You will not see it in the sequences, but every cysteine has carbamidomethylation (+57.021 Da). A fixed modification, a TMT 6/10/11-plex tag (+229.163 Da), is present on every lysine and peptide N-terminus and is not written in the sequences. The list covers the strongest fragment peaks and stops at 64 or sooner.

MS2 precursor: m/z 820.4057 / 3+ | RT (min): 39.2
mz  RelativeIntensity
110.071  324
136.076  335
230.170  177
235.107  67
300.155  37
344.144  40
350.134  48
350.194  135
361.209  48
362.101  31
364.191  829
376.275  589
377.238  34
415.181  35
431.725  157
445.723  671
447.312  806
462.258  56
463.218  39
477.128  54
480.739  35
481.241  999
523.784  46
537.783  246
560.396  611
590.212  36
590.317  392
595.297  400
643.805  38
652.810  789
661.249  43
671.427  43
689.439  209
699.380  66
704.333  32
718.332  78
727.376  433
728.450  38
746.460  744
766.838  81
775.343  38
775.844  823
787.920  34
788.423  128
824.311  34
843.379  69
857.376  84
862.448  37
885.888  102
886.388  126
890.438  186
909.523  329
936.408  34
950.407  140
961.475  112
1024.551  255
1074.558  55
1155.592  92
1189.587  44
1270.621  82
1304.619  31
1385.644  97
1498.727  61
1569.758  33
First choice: MTQHYALDDMDYGELAK - almost certain, 99%
Modified residues: only the fixed ones
Calculated mass: 2458.1914 Da
Intensity explained: 93%
Backbone bonds with an ion: 16 of 16
Species: Oceanidesulfovibrio marinus
Neutral mass: 2458.195 Da
Cleavage: one end was not made by the enzyme
Order not shown by the fragments: none
Fragment ions: 481.241 -> b6(2+), 364.191 -> b4(2+), 775.844 -> b11(2+), 447.312 -> y2, 652.810 -> b9(2+), 746.460 -> y5, 445.723 -> b5(2+), 560.396 -> y3, 376.275 -> y1, 727.376 -> b4, 595.297 -> b8(2+), 590.317 -> b3, 136.076 -> Imm-Y, 909.523 -> y6, 110.071 -> Imm-H, 1024.551 -> y7, 537.783 -> b7(2+), 689.439 -> y4, 890.438 -> b5, 230.170 -> whole tag, 950.407 -> b14(2+), 886.388 -> b13(2+) M+1, 961.475 -> b6, 885.888 -> b13(2+), 1385.644 -> y10, 1155.592 -> y8, 857.376 -> b12(2+), 1270.621 -> y9, 766.838 -> b11-H2O(2+), 718.332 -> b10(2+), 235.107 -> internal YA, 699.380 -> a4, 1498.727 -> y11, 462.258 -> b2, 1074.558 -> b7, 477.128 -> internal DDMD, 350.134 -> internal YGE, 361.209 -> b1, 1189.587 -> b8, 671.427 -> y4-H2O, 344.144 -> internal LDD, 463.218 -> internal YALD, 643.805 -> b9-H2O(2+), 728.450 -> y5-H2O, 300.155 -> internal ALD, 862.448 -> a5, 415.181 -> internal ALDD, 1569.758 -> y12, 1304.619 -> b9, 362.101 -> internal DDM

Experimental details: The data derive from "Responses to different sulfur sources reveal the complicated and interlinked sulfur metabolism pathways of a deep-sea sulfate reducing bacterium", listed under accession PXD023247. Sample species: Oceanidesulfovibrio marinus. Cells lysed by sonication in 8 M urea; reduced, alkylated, trypsin digested; TMT labelled, pooled; high-pH reverse-phase fractionation; nanoLC-MS/MS on Q Exactive Plus, NSI positive mode, data-dependent acquisition. Sample details: run type: fraction series; strain: CS1; material: cells. The proteins were cleaved with trypsin. Fragmentation was carried out by HCD, with Q Exactive Plus as the instrument.